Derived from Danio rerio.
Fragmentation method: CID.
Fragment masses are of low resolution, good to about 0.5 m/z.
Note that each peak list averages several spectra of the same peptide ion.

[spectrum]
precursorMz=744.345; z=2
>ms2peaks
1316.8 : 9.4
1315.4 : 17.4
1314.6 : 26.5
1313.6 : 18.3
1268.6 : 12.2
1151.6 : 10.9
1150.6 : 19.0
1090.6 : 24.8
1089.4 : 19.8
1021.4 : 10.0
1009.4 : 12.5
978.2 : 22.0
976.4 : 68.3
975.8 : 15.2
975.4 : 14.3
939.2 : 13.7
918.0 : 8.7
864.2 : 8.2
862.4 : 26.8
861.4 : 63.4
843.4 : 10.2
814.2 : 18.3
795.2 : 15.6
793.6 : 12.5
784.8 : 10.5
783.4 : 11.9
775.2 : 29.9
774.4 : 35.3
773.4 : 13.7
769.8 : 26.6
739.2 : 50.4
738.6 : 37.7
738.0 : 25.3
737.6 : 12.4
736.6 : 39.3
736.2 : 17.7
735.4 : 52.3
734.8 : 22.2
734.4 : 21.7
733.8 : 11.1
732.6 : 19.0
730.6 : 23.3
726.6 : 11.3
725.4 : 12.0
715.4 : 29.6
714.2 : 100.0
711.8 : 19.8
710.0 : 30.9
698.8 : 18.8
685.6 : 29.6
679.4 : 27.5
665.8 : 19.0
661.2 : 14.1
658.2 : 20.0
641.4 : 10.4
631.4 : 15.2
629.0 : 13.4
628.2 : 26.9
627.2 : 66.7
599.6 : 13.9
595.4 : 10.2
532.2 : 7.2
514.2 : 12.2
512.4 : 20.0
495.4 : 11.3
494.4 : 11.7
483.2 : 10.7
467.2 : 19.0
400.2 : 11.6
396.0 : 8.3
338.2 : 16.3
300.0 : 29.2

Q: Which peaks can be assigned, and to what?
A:
338.2,y_2
467.2,y_3
714.2,y_5
976.4,y_7
1089.4,y_8
300.0,b_3
512.4,b_5
774.4,b_7
1021.4,b_9
1150.6,b_10
1313.6,b_11
494.4,b_5-H2O
627.2,y_4 or b_6
843.4,b_8-H2O or y_6-H2O
861.4,y_6 or b_8
735.4,prec-H2O^2+
1151.6,b_10 13C

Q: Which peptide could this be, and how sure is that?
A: ALDVLDFSC[Carbamidomethyl]EYR, very strong, 99%